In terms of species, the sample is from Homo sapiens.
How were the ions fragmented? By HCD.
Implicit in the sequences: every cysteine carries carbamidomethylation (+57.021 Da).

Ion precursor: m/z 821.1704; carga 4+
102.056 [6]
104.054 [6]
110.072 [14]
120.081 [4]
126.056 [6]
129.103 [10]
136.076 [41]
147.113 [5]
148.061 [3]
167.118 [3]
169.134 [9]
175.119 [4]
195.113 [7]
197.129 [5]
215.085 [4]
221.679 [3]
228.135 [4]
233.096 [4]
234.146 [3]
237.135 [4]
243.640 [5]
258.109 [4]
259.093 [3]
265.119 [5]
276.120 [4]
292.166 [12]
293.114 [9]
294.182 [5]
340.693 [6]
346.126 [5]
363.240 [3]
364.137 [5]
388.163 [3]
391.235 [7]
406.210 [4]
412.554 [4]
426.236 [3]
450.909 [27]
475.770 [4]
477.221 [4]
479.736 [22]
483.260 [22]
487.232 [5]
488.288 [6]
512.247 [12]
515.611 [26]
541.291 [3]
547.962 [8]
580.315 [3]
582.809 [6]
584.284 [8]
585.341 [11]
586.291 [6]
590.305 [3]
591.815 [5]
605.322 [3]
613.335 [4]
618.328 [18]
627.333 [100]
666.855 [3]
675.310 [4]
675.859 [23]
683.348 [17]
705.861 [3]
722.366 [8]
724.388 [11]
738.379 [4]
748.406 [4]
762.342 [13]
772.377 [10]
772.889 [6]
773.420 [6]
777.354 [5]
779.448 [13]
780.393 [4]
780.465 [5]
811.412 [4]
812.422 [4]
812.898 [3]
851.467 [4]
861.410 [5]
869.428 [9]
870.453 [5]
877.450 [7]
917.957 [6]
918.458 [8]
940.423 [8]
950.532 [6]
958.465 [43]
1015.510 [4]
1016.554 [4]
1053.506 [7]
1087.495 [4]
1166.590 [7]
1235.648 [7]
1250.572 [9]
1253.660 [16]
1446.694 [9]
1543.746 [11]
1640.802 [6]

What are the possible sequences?
TKEELHLVMTAPPPPPPPVYEPVSYHVQE, almost certain, 99%

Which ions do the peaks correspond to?
102.06 is Imm-E, 104.05 is Imm-M, 110.07 is Imm-H, 136.08 is Imm-Y, 148.06 is y1, 167.12 is int PP-28, 169.13 is int PV-28, 195.11 is int PP, 197.13 is int PV, 215.09 is int MT-18, 228.14 is int VQ, 233.10 is int MT, 237.14 is int HV, 258.11 is y2-18, 259.09 is y2-17, 265.12 is int YE-28, 276.12 is y2, 292.17 is int PPP, 293.11 is int YE, 294.18 is int PPV, 388.16 is int SYH, 391.24 is int PPPV, 426.24 is b7(2+), 450.91 is b12(3+), 475.77 is b8(2+), 479.74 is y8(2+), 483.26 is b13(3+), 487.23 is int VSYH, 488.29 is int PPPPV, 512.25 is y4, 515.61 is b14(3+), 541.29 is b9(2+), 547.96 is b15(3+), 580.32 is b16(3+), 582.81 is b10-18(2+), 584.28 is int PVSYH, 585.34 is int PPPPPV, 586.29 is int PPVYE, 591.82 is b10(2+), 618.33 is b11-18(2+), 627.33 is b11(2+), 666.86 is b12-18(2+), 675.31 is y5, 675.86 is b12(2+), 683.35 is int PVSYHV, 724.39 is b13(2+), 738.38 is b6, 762.34 is y6, 772.38 is y13(2+), 851.47 is b7, 861.41 is y7, 869.43 is y15(2+), 917.96 is y16(2+), 918.46 is y16(2+) isotope, 950.53 is b8, 958.47 is y8, 1016.55 is b19(2+), 1235.65 is b11-18, 1250.57 is y10, 1253.66 is b11, 1446.69 is y12, 1543.75 is y13, 1640.80 is y14

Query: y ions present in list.
y1, y2, y4, y5, y6, y7, y8, y10, y12, y13, y14, y15 and y16.

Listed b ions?
b6, b7, b8, b9, b10, b11, b12, b13, b14, b15, b16 and b19.